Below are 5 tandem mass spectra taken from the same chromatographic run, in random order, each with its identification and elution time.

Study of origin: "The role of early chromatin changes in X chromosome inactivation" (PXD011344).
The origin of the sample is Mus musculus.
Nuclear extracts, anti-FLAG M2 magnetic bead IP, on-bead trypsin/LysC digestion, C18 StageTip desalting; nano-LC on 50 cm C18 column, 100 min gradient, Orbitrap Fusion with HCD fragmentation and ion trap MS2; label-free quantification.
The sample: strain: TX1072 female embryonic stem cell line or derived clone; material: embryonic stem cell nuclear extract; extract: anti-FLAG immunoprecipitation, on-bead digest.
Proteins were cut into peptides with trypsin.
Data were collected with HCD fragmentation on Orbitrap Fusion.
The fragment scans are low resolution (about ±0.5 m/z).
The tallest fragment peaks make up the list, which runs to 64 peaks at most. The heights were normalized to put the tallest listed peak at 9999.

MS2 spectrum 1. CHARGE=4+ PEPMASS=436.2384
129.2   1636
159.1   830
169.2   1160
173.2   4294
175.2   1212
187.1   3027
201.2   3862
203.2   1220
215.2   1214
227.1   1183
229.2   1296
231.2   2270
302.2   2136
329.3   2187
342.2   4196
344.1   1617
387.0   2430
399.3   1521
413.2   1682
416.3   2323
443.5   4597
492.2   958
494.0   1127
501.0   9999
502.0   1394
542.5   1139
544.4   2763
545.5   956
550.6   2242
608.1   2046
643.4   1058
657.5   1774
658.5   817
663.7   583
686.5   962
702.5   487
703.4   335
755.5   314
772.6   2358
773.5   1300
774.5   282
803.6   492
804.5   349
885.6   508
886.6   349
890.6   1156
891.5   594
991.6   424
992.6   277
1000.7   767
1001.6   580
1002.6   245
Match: TEAPEDVDLDLKKLR
Estimated probability: 99%
Annotation: 175.2 [y1], 416.3 [y3], 544.4 [y4], 657.5 [y5], 329.3 [y5²⁺], 772.6 [y6], 387.0 [y6²⁺], 885.6 [y7], 443.5 [y7²⁺], 1000.7 [y8], 501.0 [y8²⁺], 550.6 [y9²⁺], 608.1 [y10²⁺], 231.2 [b2], 302.2 [b3], 643.4 [b6], 755.5 [y6-NH3], 203.2 [a2], 399.3 [b4 or y3-NH3], 545.5 [y4 iso1], 658.5 [y5 iso1], 773.5 [y6 iso1], 886.6 [y7 iso1], 1001.6 [y8 iso1]
Retention time: 37.9 min

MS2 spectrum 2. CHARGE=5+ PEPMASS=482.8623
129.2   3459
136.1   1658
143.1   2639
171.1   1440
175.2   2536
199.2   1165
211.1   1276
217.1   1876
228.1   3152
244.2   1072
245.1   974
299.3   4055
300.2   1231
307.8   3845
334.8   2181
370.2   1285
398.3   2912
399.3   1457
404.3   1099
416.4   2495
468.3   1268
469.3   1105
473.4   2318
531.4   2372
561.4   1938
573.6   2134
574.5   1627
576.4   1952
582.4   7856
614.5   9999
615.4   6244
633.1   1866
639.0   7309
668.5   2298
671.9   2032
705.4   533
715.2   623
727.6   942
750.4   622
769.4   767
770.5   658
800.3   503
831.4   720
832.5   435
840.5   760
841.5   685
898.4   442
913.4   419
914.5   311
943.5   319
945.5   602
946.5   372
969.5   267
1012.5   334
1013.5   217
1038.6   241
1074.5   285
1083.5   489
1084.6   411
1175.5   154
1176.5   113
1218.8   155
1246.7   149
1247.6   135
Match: VQAVVAVARELEAENYHDIKR
Estimated probability: 99%
Annotation: 175.2 [y1], 416.4 [y3], 531.4 [y4], 668.5 [y5], 334.8 [y5²⁺], 831.4 [y6], 945.5 [y7], 473.4 [y7²⁺], 1074.5 [y8], 573.6 [y9²⁺], 582.4 [y14³⁺], 639.0 [y16³⁺], 671.9 [y17³⁺], 228.1 [b2], 299.3 [b3], 398.3 [b4], 211.1 [b2-NH3], 136.1 [imm. Y], 832.5 [y6 iso1], 946.5 [y7 iso1]
Retention time: 45.4 min

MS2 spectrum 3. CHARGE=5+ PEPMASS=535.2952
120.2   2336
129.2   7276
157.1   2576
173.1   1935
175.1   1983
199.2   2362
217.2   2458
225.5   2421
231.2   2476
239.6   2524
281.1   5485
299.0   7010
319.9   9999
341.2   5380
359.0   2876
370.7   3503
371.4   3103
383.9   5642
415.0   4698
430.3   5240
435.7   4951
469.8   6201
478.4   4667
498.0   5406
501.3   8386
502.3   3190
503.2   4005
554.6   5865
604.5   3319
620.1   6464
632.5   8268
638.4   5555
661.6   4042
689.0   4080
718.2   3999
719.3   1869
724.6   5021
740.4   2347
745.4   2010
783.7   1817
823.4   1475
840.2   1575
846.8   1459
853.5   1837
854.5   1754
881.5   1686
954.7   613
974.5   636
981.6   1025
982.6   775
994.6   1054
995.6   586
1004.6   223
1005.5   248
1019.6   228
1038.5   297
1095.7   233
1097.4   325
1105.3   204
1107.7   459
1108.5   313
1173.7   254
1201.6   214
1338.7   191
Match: RIAHFDLKPENIMLLDKHAASPR
Estimated probability: 99%
Annotation: 175.1 [y1], 359.0 [y3], 430.3 [y4], 501.3 [y5], 638.4 [y6], 319.9 [y6²⁺], 383.9 [y7²⁺], 881.5 [y8], 994.6 [y9], 498.0 [y9²⁺], 1107.7 [y10], 620.1 [y11²⁺], 846.8 [y15²⁺], 341.2 [b3], 478.4 [b4], 239.6 [b4²⁺], 740.4 [b6], 370.7 [b6²⁺], 853.5 [b7], 981.6 [b8], 604.5 [b10²⁺], 661.6 [b11²⁺], 718.2 [b12²⁺], 783.7 [b13²⁺], 840.2 [b14²⁺], 157.1 [y1-H2O], 129.2 [a1], 120.2 [imm. F], 502.3 [y5 iso1], 982.6 [b8 iso1], 995.6 [y9 iso1], 1108.5 [y10 iso1]
Retention time: 39.7 min

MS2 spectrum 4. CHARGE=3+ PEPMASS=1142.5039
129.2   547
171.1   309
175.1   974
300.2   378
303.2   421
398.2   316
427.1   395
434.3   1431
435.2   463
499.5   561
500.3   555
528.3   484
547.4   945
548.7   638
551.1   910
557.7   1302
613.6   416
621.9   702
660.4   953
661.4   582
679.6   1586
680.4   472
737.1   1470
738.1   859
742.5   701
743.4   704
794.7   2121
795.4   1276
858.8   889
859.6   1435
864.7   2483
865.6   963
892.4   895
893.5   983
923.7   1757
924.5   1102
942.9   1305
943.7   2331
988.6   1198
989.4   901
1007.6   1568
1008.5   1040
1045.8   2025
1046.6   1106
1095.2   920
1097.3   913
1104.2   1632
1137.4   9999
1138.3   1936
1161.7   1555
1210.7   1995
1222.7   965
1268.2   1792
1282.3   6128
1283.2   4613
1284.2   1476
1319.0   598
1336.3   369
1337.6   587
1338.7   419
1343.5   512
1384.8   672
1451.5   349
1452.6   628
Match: RLQESKQKDEDDDEEEDDDVDTMLIMQR
Estimated probability: 99%
Annotation: 175.1 [y1], 303.2 [y2], 434.3 [y3], 547.4 [y4], 660.4 [y5], 892.4 [y7], 1007.6 [y8], 1451.5 [y12], 398.2 [b3], 742.5 [b6], 557.7 [b9²⁺], 621.9 [b10²⁺], 679.6 [b11²⁺], 737.1 [b12²⁺], 794.7 [b13²⁺], 858.8 [b14²⁺], 923.7 [b15²⁺], 1045.8 [b17²⁺], 129.2 [a1], 435.2 [y3 iso1], 1008.5 [y8 iso1]
Retention time: 39.7 min

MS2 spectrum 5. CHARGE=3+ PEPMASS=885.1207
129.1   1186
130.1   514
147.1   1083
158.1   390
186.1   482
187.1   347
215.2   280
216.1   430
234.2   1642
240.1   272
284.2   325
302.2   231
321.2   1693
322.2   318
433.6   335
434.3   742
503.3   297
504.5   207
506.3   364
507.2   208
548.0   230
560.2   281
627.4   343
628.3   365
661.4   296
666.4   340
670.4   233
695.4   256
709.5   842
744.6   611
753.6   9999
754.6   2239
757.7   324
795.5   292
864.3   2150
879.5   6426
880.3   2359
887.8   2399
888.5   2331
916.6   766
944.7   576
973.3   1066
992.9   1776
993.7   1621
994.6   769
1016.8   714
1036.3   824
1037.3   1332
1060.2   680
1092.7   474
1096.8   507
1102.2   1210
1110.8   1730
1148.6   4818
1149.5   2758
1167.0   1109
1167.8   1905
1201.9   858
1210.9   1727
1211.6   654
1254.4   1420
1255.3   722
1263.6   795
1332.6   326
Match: NASTFLERNDLRIEDGISSTLSSK
Estimated probability: 99%
Annotation: 147.1 [y1], 234.2 [y2], 321.2 [y3], 434.3 [y4], 879.5 [y9], 753.6 [y14²⁺], 186.1 [b2], 1148.6 [b10], 887.8 [b15²⁺], 916.6 [b16²⁺], 973.3 [b17²⁺], 1060.2 [b19²⁺], 1110.8 [b20²⁺], 1167.0 [b21²⁺], 1210.9 [b22²⁺], 1254.4 [b23²⁺], 129.1 [y1-H2O], 216.1 [y2-H2O], 158.1 [a2], 709.5 [b12²⁺ or y7], 1201.9 [b22-H2O²⁺ or b22-NH3²⁺], 880.3 [y9 iso1], 1149.5 [b10 iso1]
Retention time: 58.7 min